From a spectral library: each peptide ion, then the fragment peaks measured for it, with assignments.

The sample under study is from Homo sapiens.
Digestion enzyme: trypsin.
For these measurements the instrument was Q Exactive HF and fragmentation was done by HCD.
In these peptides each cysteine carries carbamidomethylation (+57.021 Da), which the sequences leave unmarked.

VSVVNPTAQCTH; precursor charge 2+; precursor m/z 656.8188
101.071 122 immonium Q
110.071 102 immonium H
120.081 60
129.102 221
136.075 641
143.118 178
147.112 87
156.076 85 y1
159.112 56 a2
169.097 86 b2-H2O
171.112 117
171.149 65
175.119 344
186.123 97
187.107 159 b2
199.144 49
199.180 999
200.139 50
204.134 51
214.118 95
216.098 75
223.107 86
227.175 738
228.134 165
249.159 88
251.102 92
260.196 65
268.165 376 b3-H2O
276.167 82
277.152 49
286.176 164 b3
288.203 254
317.218 148
341.218 239
361.150 46
375.234 219
382.206 59
390.236 56
407.678 95 y7^2
409.184 70
417.154 84 y3
430.302 78
534.727 45
543.238 56
547.284 205
571.288 51
616.247 78 y5
669.329 67
671.309 61
707.312 370
717.298 48 y6
768.397 77
814.349 404 y7
818.348 64
835.372 188
922.403 586
924.421 74
928.393 150 y8
1027.471 56
1068.447 47
1085.466 632
1140.557 54
1141.571 64
1198.543 57
Confidence: 0.99

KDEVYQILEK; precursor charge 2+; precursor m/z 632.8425
101.071 172 immonium Q
102.055 127 immonium E
110.071 132
120.081 203
129.102 845 y1-H2O
130.086 188 y1-NH3
131.070 101
136.075 169 immonium Y
141.066 236
147.101 450
147.113 335 y1
158.092 149
159.112 201
169.060 298
169.133 103
175.119 643
183.113 91
183.149 144
186.087 999
197.128 149
200.139 124
201.123 112
211.144 103
226.118 103 b2-H2O
227.102 92 b2-NH3
228.134 110
242.150 258
244.093 112
244.129 97 b2
254.149 199
258.144 185 y2-H2O
276.155 175 y2
299.171 295
304.161 122
357.175 126
389.239 170 y3
417.246 101
514.261 146
531.289 216
604.346 107
619.810 120
620.312 141
624.335 144 precursor-NH3^2
644.371 266
677.322 151
677.825 194
725.353 91
733.865 222
734.367 439
759.399 106
760.398 109
789.387 172
789.887 208
793.445 161 y6
797.897 111
798.398 401
854.941 340
860.439 97
861.445 112
876.447 95 b7
892.510 92 y7
955.449 96
1021.559 92 y8
1136.576 200 y9
Confidence: 0.99

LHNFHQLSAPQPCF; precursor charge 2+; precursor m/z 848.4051
101.071 36 immonium Q
110.071 36 immonium H
115.087 104
129.102 30
169.097 29
171.076 33
175.119 37
183.149 105
185.164 60
199.108 43
211.144 59
213.160 103
219.079 111
225.123 30
226.118 128
227.102 94
230.095 200
243.133 32
247.074 68
251.150 100 b2
258.090 565
276.101 30
279.133 180
308.108 35 y2-H2O
326.116 324 y2
339.166 37
342.201 150
357.176 41
358.140 64
365.192 32 b3
369.122 30
393.176 78
423.169 999 y3
425.169 52
479.202 42
512.263 29 b4
515.762 40 b9-H2O^2
570.333 34
594.230 55
621.327 33 a5
631.249 45 y5-NH3
648.279 60 y5
649.319 74 b5
662.277 123
666.348 33
687.376 43
707.313 44
777.378 127 b6
792.386 302
831.352 37
867.342 167
885.479 91
890.462 108 b7
959.484 55 b8-H2O
966.413 86
977.488 48 b8
999.520 56
1030.520 116 b9-H2O
1048.532 153 b9
1097.457 71
1258.621 29
1273.646 146 b11
1323.553 105
1486.713 97
Confidence: 0.99

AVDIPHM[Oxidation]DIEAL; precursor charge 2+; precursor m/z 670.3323
101.071 53
102.055 52 immonium E
110.071 137 immonium H
120.081 207
129.102 999
130.065 66
130.086 97
132.102 250 y1
136.076 264
143.118 350 a2
147.113 170
157.133 150
159.091 87
159.112 156
169.133 57
171.113 199 b2
171.149 80
175.119 83
183.149 366
185.128 114 y2-H2O
186.123 53
187.107 60
187.144 98
195.088 76
197.128 67
200.139 284
201.123 146
203.139 207 y2
204.134 284
211.144 203
215.139 100
221.105 62
227.103 86
228.134 127
244.165 140
249.159 124
277.154 166
283.140 79
286.140 267 b3
301.150 160
319.161 179
358.175 97
359.189 54
406.196 77
414.235 60
490.738 52
493.206 54
532.748 63
568.345 66
584.377 57
610.263 70
637.319 67
637.818 114
643.314 52
706.404 57
739.307 123
810.344 75
844.391 70 y7
892.480 70
941.443 57 y8
980.464 62
984.572 155
1137.516 60 b10
1291.758 61
Confidence: 0.95
Other possibilities: AVDIPH[Oxidation]MDIEAL 0.05

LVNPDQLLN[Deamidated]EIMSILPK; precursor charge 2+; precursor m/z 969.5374
120.081 45
129.102 151 y1-H2O
147.113 134 y1
185.165 433 a2
211.144 43 internal LP
212.103 109 internal NP
213.087 109 internal PD
213.160 471 b2
214.119 79 internal VN
226.155 155 y2-H2O
230.113 49
242.150 48 internal QL
244.093 60 internal DQ
244.166 999 y2
282.181 43
292.093 44
309.120 59
310.102 50
314.153 42
327.133 97 internal NPD
327.203 293 b3
341.146 457 internal PDQ
344.156 47
357.178 52 internal DQL
357.250 347 y3
358.164 60
426.237 84
438.160 78
454.230 260 internal PDQL
455.181 122
470.335 49 y4
539.321 84
540.262 75
551.243 95
557.367 122 y5
566.368 57
567.309 145
568.266 125
578.336 63
650.315 51 b6-NH3
653.359 46
664.329 59
667.339 65 b6
671.306 93
681.358 99
682.349 72
688.407 106 y6
689.299 50
763.400 62 b7-NH3
780.425 83 b7
784.388 56
786.445 40
801.492 113 y7
802.406 72
806.437 146 y14^2
863.959 56
915.481 46
930.533 132 y8
1045.560 561 y9
1158.645 390 y10
1271.730 147 y11
1382.762 57 y12-NH3
1399.793 50 y12
1611.871 109 y14
Confidence: 0.99